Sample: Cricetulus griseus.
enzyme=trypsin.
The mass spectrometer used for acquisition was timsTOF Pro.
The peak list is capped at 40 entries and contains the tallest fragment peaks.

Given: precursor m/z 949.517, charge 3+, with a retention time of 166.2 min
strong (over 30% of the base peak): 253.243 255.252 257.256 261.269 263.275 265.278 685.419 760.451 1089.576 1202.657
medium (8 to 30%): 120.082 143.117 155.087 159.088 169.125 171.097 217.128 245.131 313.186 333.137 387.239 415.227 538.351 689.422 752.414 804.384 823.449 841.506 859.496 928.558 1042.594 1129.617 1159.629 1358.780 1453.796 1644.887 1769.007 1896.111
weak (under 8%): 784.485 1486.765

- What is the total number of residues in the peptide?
  Its length is 22 residues.

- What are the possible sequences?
  [TMTpro]-LAAEAVDDIPFGITSNSGVFSK[TMTpro] [99%]

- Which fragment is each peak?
  y2 = 538.35, y3 = 685.42, y4 = 784.49, y5 = 841.51, y7 = 1042.59, y8 = 1129.62, y13 = 1644.89, b4 = 689.42, b5 = 760.45, b8 = 1089.58, b9 = 1202.66, imm(F) = 120.08

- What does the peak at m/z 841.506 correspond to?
  m/z: 841.506 | Ion: y5 | Description: the last 5 residues (GVFSK), charge 1+

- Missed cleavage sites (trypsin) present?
  No.

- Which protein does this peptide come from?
  Protein disulfide-isomerase (P4HB, Q8R4U2), residues 176 to 197 (other genes whose proteins hold it: 2).

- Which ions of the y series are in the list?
  y2, y3, y4, y5, y7, y8 and y13.